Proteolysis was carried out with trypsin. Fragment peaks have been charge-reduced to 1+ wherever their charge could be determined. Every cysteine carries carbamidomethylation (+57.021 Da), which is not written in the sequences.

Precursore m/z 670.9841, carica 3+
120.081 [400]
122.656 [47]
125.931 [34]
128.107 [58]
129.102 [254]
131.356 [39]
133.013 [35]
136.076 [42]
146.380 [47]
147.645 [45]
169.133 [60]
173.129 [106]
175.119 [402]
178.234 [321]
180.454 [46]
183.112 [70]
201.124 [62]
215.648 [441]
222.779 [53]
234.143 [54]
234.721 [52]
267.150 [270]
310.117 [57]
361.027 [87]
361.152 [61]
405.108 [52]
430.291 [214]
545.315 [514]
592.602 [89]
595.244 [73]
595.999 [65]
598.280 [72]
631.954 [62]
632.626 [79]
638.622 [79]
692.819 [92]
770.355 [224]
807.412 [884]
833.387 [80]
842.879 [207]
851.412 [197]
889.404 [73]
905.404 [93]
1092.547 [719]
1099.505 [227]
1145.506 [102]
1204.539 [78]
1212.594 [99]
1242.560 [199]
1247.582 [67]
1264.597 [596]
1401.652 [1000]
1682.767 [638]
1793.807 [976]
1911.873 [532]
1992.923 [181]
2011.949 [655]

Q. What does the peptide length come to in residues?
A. Length: 18 residues.

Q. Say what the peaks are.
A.
y1 +R	175.12
y3 +VR	430.29
y3^2+	215.65
y4 +D	545.32
y6 +FD	807.41
y9 +GID	1092.55
y11 +GD	1264.60
y12 +H	1401.65
y15 +GSH	1682.77
y17 +TQ	1911.87
b2 +VT	201.12
b12	1204.54
y12-NH3^2+	692.82
y16-NH3	1793.81
b2-H2O	183.11
a2	173.13
internal HGD	310.12
imm. F	120.08

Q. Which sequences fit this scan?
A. VTQGSHHGDGIDFDDVRR
Match confidence: 0.99
Lower-ranked matches: nothing close

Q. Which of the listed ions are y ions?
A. y1, y3, y4, y6, y9, y11, y12, y15 and y17.